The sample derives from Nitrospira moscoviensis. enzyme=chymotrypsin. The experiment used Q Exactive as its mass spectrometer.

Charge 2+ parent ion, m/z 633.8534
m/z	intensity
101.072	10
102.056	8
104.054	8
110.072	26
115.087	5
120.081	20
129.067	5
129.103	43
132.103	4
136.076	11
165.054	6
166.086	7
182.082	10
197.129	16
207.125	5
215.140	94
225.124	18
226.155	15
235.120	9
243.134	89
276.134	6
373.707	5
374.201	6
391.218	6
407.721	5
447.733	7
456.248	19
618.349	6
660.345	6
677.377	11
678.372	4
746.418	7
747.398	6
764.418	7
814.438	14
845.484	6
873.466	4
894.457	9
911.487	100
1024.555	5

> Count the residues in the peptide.
Number of residues: 10.

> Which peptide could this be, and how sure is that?
ELIPHRLNQF
Confidence: secure
Could also be: none found

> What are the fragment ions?
911.487: y7, 215.140: a2, 243.134: b2, 110.072: H immonium, 120.081: F immonium, 456.248: y7++, 225.124: b2-H2O, 814.438: y6, 677.377: y5, 101.072: Q immonium, 235.120: internal-PH, 894.457: y7-NH3, 102.056: a1, 166.086: y1, 447.733: y7-NH3++, 276.134: y2-H2O, 391.218: internal-PHR, 618.349: internal-PHRLN, 660.345: y5-NH3, 407.721: y6++, 207.125: internal-PH-CO

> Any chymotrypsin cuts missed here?
The count is 2, after L2 and L7.